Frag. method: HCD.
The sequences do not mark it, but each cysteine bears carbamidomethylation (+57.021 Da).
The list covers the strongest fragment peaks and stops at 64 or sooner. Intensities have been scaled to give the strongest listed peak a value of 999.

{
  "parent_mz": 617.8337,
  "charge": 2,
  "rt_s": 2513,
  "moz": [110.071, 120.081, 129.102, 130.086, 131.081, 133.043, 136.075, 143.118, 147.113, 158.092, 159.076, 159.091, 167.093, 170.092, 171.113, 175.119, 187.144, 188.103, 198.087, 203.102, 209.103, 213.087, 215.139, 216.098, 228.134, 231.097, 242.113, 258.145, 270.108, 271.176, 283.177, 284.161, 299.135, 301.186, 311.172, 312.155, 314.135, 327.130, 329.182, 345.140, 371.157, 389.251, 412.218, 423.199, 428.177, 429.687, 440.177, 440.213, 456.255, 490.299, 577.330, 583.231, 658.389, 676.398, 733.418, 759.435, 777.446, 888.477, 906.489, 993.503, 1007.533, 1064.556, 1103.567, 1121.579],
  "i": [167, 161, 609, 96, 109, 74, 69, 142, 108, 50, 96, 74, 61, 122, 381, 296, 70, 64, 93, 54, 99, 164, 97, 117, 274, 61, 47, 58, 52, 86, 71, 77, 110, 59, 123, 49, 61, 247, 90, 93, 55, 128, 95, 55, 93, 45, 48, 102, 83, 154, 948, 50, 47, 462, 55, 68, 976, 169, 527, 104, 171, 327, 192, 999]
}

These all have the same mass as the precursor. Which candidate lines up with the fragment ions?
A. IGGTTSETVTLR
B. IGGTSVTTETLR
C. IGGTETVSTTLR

C, peptide IGGTETVSTTLR.

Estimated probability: 0.99
Ions assigned:
- 131.081: GT-CO internal
- 143.118: a2+
- 158.092: y1-NH3+
- 159.076: GT internal
- 171.113: b2+
- 175.119: y1+
- 187.144: TL-CO internal
- 198.087: GGT-H2O internal
- 203.102: TT internal
- 213.087: TE-H2O internal
- 215.139: TL internal
- 216.098: GGT internal
- 228.134: b3+
- 231.097: TE internal
- 271.176: y2-NH3+
- 301.186: a4+
- 311.172: b4-H2O+
- 329.182: b4+
- 345.140: GGTE internal
- 389.251: y3+
- 440.213: b5-H2O+
- 490.299: y4+
- 577.330: y5+
- 658.389: y6-H2O+
- 676.398: y6+
- 759.435: y7-H2O+
- 777.446: y7+
- 888.477: y8-H2O+
- 906.489: y8+
- 1007.533: y9+
- 1064.556: y10+
- 1103.567: y11-H2O+
- 1121.579: y11+